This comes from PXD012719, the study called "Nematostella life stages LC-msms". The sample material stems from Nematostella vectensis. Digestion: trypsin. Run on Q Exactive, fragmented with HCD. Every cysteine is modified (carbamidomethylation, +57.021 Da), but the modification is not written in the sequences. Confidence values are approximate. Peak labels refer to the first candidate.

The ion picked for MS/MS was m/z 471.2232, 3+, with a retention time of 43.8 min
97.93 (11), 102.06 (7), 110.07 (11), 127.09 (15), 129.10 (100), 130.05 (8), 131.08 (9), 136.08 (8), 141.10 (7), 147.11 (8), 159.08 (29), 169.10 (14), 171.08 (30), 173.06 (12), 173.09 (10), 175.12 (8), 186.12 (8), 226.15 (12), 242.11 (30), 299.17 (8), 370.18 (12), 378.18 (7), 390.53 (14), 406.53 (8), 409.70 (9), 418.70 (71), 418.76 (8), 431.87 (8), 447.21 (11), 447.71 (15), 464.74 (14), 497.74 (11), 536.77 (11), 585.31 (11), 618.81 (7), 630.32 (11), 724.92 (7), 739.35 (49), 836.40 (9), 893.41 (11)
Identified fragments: y_1 175.12, y_7 739.35, y_7(2+) 370.18, y_8 836.40, y_8(2+) 418.70, y_9 893.41, y_9(2+) 447.21, y_10(2+) 497.74, b_2 159.08, y_8-H2O(2+) 409.70, b_3-H2O 242.11, a_2 131.08, internal GD 173.06, internal AT 173.09, imm(H) 110.07
Suggested sequence: TGTSATGPPGDHTGR (0.90)
Modifications: none | Molecular formula: C56H90N20O23 | Calculated monoisotopic mass: 1410.6488 Da | Precursor mass error: -0.7 ppm | Share of listed intensity explained: 45% | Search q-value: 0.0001 | Source protein: MAM domain-containing protein (NEMVEDRAFT_v1g199073, A7RM00) | Protein positions: 252-266 | Taxon: Nematostella vectensis | Precursor neutral mass: 1410.648 Da